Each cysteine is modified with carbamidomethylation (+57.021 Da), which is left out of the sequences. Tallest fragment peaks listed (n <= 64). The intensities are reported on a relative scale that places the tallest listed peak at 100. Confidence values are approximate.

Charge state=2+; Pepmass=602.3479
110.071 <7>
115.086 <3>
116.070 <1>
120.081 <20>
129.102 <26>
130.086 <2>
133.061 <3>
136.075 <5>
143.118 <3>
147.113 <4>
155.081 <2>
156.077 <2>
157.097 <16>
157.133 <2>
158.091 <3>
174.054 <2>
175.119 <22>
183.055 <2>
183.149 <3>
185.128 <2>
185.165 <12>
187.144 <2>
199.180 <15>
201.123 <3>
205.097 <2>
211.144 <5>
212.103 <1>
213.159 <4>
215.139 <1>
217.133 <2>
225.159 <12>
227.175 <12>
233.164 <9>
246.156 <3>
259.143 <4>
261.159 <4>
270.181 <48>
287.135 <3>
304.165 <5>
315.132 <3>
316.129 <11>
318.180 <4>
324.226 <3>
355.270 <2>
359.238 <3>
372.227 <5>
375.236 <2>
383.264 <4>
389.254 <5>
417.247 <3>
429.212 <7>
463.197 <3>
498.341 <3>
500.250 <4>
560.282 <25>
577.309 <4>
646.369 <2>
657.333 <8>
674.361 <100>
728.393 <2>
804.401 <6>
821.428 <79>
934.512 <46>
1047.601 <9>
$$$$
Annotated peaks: [(674.361, "y(5)"), (821.428, "y(6)"), (270.181, "b(3)"), (934.512, "y(7)"), (129.102, "a(2)"), (560.282, "y(4)-NH3"), (175.119, "y(1)"), (120.081, "immonium F"), (157.097, "b(2)"), (199.180, "IL-CO internal"), (185.165, "VI-CO internal"), (227.175, "IL internal"), (316.129, "PW[Dioxidation] internal"), (1047.601, "y(8)"), (233.164, "LF-CO internal"), (657.333, "y(5)-NH3"), (429.212, "PW[Dioxidation]L internal"), (804.401, "y(6)-NH3"), (383.264, "b(4)"), (500.250, "PW[Dioxidation]LA internal"), (213.159, "VI internal"), (261.159, "LF internal"), (577.309, "y(4)"), (158.091, "y(1)-NH3"), (463.197, "FPW[Dioxidation] internal"), (246.156, "y(2)"), (359.238, "y(3)"), (355.270, "a(4)"), (157.133, "LA-CO internal"), (185.128, "LA internal")]
Proposed peptides:
  GVILFPW[Dioxidation]LAR: strong, 90%
Calculated mass: 1202.6812 Da; Precursor error: +0.1 ppm; Bond coverage: 8 of 9; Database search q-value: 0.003; Measured neutral mass: 1202.681 Da; Order not shown by the fragments: G1-V2

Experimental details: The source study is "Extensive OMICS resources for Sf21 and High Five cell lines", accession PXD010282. Species listed for the study: Spodoptera frugiperda and Trichoplusia ni. Conditions of this sample: strain: Sf21; material: cells; extract: tryptic peptides, high pH reversed-phase prefractionated; method: MaxQuant Andromeda peak list, HCD FTMS. The proteins had been digested by trypsin. Peaks come from MaxQuant's processed lists, in which most multiply charged fragments are given as 1+.